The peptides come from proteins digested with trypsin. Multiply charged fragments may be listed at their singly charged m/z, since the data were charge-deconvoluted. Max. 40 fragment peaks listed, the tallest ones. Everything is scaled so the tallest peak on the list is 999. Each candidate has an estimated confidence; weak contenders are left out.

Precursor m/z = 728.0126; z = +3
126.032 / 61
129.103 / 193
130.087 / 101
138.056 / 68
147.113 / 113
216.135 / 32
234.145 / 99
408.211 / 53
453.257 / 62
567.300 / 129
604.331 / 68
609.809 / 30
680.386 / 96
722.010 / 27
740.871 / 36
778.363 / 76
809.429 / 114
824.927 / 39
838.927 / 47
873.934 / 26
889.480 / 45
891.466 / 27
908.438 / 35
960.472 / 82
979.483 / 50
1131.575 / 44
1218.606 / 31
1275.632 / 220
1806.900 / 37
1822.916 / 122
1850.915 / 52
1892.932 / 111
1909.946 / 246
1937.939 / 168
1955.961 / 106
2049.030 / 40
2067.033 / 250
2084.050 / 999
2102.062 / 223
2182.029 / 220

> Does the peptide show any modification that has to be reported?
Yes. Modification(s): phosphorylation on S4.

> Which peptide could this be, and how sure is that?
RLNS[+79.9663]NLEGSGNAERPVSSSK
Conf.: very strong
Could also be: -

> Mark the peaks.
- y1-H2O, 129.103
- y1-NH3, 130.087
- y1, 147.113
- y2-H2O, 216.135
- y2, 234.145
- y4, 408.211
- b4-H3PO4, 453.257
- b5-H3PO4, 567.300
- y6, 604.331
- y12++, 609.809
- b6-H3PO4, 680.386
- prec-H2O+++, 722.010
- b14-H3PO4++, 740.871
- b6, 778.363
- b7-H3PO4, 809.429
- b16-H3PO4++, 838.927
- y8, 889.480
- y11, 1131.575
- y12, 1218.606
- y13, 1275.632
- b18-H3PO4, 1850.915
- b19-H3PO4, 1937.939
- prec, 2182.029

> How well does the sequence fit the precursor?
From the calculated m/z, 728.0131, an error of -0.7 ppm follows.